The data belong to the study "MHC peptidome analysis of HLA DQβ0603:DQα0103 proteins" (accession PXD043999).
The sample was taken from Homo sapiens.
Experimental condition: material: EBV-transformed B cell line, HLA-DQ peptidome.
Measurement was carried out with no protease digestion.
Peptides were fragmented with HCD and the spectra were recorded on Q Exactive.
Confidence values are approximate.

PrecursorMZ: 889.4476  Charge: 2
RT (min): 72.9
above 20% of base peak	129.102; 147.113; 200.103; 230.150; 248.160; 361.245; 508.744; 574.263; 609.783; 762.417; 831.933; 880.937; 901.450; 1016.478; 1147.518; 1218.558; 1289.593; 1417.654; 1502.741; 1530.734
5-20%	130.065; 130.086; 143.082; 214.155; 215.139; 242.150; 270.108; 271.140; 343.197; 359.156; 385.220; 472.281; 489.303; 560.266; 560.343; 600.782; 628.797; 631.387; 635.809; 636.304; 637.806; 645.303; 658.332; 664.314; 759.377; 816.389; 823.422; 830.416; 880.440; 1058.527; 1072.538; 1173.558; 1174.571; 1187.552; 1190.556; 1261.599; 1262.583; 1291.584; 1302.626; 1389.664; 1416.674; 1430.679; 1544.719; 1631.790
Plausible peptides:
1) DLRSWTAADMAAQITK | very strong
Mods: none
Molecular formula: C76H124N22O25S
Calculated mass: 1776.8829 Da
Precursor mass error: -1.2 ppm
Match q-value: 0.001
Observed mass: 1776.881 Da
Residues whose order the peaks leave open: L2-R3, S4-W5
Peak annotations: 147.113 is y1 | 248.160 is y2 | 361.245 is y3 | 489.303 is y4 | 560.343 is y5 | 762.417 is y7 | 831.933 is y15 2+ | 385.220 is b3 | 658.332 is b5 | 759.377 is b6 | 830.416 is b7 | 901.450 is b8 | 1016.478 is b9 | 508.744 is b9 2+ | 1147.518 is b10 | 574.263 is b10 2+ | 1218.558 is b11 | 609.783 is b11 2+ | 1289.593 is b12 | 645.303 is b12 2+ | 1417.654 is b13 | 1530.734 is b14 | 1631.790 is b15 | 816.389 is b15 2+ | 129.102 is y1-H2O | 130.086 is y1-NH3 | 230.150 is y2-H2O | 472.281 is y4-NH3 | 823.422 is y15-NH3 2+ | 600.782 is b11-H2O 2+ | 1190.556 is a11 | 1261.599 is a12 | 1389.664 is a13 | 1502.741 is a14 | 880.440 is precursor-H2O 2+ | 880.937 is precursor-NH3 2+ | 143.082 is AA internal | 200.103 is AQ internal | 214.155 is QI-CO internal | 215.139 is IT internal | 242.150 is QI internal | 271.140 is AAQ internal | 343.197 is QIT internal | 359.156 is TAAD internal